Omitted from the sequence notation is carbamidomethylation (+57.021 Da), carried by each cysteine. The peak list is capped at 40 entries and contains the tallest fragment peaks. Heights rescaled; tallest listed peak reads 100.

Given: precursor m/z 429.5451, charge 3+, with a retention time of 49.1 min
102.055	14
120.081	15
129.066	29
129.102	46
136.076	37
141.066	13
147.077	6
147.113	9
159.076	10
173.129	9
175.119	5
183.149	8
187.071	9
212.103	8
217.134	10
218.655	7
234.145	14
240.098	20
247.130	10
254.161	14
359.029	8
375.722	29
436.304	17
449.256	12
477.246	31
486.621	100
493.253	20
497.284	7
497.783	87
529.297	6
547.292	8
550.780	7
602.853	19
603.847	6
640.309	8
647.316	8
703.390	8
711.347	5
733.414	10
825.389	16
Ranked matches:
#1 ADFKNAYGWSK (confidence 0.99)
Calculated monoisotopic mass: 1285.6091 Da
Precursor mass error: +3.4 ppm
Matched intensity: 31%
Order not shown by the fragments: A1-D2, F3-K4, G8-W9
Annotation:
102.055	14 (none)
120.081	15 (imm F)
129.066	29 (none)
129.102	46 (y1-H2O)
136.076	37 (imm Y)
141.066	13 (none)
147.077	6 (none)
147.113	9 (y1)
159.076	10 (a2)
173.129	9 (none)
175.119	5 (none)
183.149	8 (none)
187.071	9 (b2)
212.103	8 (none)
217.134	10 (none)
218.655	7 (none)
234.145	14 (y2)
240.098	20 (none)
247.130	10 (none)
254.161	14 (none)
359.029	8 (none)
375.722	29 (none)
436.304	17 (none)
449.256	12 (none)
477.246	31 (y4)
486.621	100 (none)
493.253	20 (none)
497.284	7 (none)
497.783	87 (none)
529.297	6 (none)
547.292	8 (none)
550.780	7 (y9++)
602.853	19 (none)
603.847	6 (none)
640.309	8 (y5)
647.316	8 (b6)
703.390	8 (none)
711.347	5 (y6)
733.414	10 (none)
825.389	16 (y7)

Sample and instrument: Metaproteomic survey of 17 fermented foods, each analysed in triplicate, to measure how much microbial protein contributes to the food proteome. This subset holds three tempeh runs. Recorded for this sample: material: tempeh; extract: SDS lysate, S-Trap tryptic peptides. Digested with trypsin. Run on Orbitrap Exploris 480, fragmented with HCD.